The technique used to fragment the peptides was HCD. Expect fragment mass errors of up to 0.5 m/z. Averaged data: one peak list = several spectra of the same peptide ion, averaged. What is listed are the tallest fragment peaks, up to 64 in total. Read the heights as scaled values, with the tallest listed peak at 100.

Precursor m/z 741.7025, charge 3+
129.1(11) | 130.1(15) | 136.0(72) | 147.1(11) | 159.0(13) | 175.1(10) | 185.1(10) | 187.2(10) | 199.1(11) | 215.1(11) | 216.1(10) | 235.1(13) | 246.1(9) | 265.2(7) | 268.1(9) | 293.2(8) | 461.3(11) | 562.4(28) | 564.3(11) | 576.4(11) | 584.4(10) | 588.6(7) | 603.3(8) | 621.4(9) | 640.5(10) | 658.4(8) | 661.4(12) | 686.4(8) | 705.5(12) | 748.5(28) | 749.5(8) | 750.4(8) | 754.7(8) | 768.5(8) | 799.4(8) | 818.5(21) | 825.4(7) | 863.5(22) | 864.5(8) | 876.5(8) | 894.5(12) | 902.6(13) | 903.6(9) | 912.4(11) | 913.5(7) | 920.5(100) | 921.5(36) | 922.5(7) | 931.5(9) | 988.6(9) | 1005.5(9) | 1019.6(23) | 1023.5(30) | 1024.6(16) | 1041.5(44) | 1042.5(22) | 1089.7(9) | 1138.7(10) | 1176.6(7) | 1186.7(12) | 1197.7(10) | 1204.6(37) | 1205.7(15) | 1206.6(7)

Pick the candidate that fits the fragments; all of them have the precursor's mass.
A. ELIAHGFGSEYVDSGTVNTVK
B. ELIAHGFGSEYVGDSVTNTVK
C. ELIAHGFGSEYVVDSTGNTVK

Option B, ELIAHGFGSEYVGDSVTNTVK. How many b and y ions match? 14 for A, 17 for B and 13 for C.

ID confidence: 0.99
Fragment assignments: 129.1 y1-H2O, 130.1 y1-NH3, 136.0 imm Y, 147.1 y1, 215.1 a2, 246.1 y2, 461.3 y4, 562.4 y5, 564.3 b5, 603.3 b6-H2O or b11++, 621.4 b6, 661.4 y6, 748.5 y7, 749.5 y7 iso1, 768.5 b7, 825.4 b8, 863.5 y8, 864.5 y8 iso1, 894.5 b9-H2O, 912.4 b9, 913.5 b9 iso1, 920.5 y9, 921.5 y9 iso1, 1019.6 y10, 1023.5 b10-H2O, 1024.6 b10-H2O iso1, 1041.5 b10, 1042.5 b10 iso1, 1176.6 a11, 1204.6 b11, 1205.7 b11 iso1